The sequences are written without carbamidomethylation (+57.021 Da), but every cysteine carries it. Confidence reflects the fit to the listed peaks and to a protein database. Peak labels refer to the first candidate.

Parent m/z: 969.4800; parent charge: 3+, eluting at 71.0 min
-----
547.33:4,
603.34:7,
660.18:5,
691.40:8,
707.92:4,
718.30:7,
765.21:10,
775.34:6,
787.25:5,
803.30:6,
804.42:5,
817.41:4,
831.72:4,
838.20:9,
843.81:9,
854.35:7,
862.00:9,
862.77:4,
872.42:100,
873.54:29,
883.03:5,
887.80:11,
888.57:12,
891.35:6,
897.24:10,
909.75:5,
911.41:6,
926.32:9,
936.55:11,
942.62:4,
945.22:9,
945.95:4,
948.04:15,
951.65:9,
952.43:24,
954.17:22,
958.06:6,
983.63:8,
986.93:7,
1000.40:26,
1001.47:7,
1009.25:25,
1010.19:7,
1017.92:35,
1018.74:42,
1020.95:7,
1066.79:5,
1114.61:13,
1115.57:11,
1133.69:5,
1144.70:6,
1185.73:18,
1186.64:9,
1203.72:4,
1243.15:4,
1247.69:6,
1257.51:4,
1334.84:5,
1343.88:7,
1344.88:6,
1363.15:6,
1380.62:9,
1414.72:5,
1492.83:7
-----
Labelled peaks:
| m/z | ion |
|---|---|
| 603.34 | y7 |
| 718.30 | y8 +D |
| 775.34 | y9 +G |
| 872.42 | y10 +P |
| 1000.40 | y11 +Q |
| 1114.61 | y12 +N |
| 1185.73 | y13 +A |
| 1414.72 | y16 +ASA |
| 707.92 | y16(2+) |
| 1133.69 | b10 |
| 1247.69 | b11 +N |
| 1334.84 | b12 +S |
| 1492.83 | b14 +GT |
| 897.24 | b18(2+) |
| 954.17 | b19(2+) +N |
| 1017.92 | b20(2+) +Q |
| 1066.79 | b21(2+) +P |
| 1380.62 | b29(2+) |
| 854.35 | y10-H2O |
| 983.63 | y11-NH3 |
| 945.22 | b19-H2O(2+) |
| 1009.25 | b20-H2O(2+) |
| 887.80 | y20(2+) or b18-H2O(2+) |
| 873.54 | y10 isotope |
| 1001.47 | y11 isotope |
| 1186.64 | y13 isotope |
ID: IGSNLYRESLNSGTASAANQPGDGGTGALK
Probability correct: 0.99
Mods: none; Molecular formula: C120H196N38O46; Precursor error: +0.5 ppm; Explained intensity: 56%; Cleavages seen: 12 of 29; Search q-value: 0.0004; Protein: Flagellar basal-body rod protein FlgG (flgG, P23446); Protein positions: 188-217; Protein's organism: Bacillus subtilis; Stretches of unproven order: I1-L10, G13-T14, A15-A17, G24-L29

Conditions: This one is from Bacillus subtilis subsp. subtilis str. 168. Conditions of this sample: strain: 168 trp+; material: cells; extract: Lys-C digest; method: LTQ Orbitrap Elite, CID. The technique used to fragment the peptides was CID. Fragment m/z values are accurate only to about 0.5.